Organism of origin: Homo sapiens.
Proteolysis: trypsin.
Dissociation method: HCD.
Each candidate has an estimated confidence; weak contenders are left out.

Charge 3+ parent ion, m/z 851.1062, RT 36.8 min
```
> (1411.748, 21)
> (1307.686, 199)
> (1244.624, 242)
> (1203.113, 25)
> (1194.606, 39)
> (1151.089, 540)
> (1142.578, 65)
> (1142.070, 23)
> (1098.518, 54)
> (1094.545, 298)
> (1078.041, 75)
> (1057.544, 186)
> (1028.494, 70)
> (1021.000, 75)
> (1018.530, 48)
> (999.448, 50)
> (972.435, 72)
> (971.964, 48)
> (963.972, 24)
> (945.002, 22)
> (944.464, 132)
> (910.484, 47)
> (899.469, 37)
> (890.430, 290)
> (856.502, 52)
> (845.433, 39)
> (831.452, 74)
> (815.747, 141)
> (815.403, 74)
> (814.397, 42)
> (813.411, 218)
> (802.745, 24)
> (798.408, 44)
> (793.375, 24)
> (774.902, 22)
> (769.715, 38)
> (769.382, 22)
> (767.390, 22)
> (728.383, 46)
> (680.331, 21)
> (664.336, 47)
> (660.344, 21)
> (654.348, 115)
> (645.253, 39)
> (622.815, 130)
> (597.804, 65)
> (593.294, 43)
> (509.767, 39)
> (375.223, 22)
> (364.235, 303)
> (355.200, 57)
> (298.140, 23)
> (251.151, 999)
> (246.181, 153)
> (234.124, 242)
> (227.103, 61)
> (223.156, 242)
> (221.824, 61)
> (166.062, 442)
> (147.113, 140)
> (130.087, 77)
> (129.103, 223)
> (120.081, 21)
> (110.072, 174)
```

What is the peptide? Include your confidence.
IHIFNERPGKDPEKPEASMEVK
Estimated confidence: 0.99
Next best: none found

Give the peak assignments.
{"immonium H": 110.072, "immonium F": 120.081, "y1-H2O": 129.103, "y1-NH3": 130.087, "y1": 147.113, "a2": 223.156, "internal-PE": 227.103, "y2": 246.181, "b2": 251.151, "internal-PEA": 298.140, "internal-PEK": 355.200, "b3": 364.235, "y3": 375.223, "y9^2+": 509.767, "y5": 593.294, "y11^2+": 622.815, "internal-PEASME": 645.253, "b11^2+": 654.348, "y6": 664.336, "y12^2+": 680.331, "b13^2+": 767.390, "y7": 793.375, "y21^3+": 813.411, "b14^2+": 831.452, "prec-NH3^3+": 845.433, "y8": 890.430, "y16^2+": 899.469, "b7": 910.484, "y17^2+": 963.972, "y9": 1018.530, "y18^2+": 1021.000, "y19^2+": 1094.545, "y20-H2O^2+": 1142.070, "y20-NH3^2+": 1142.578, "y20^2+": 1151.089, "b21-NH3^2+": 1194.606, "b21^2+": 1203.113, "y11": 1244.624, "b11": 1307.686}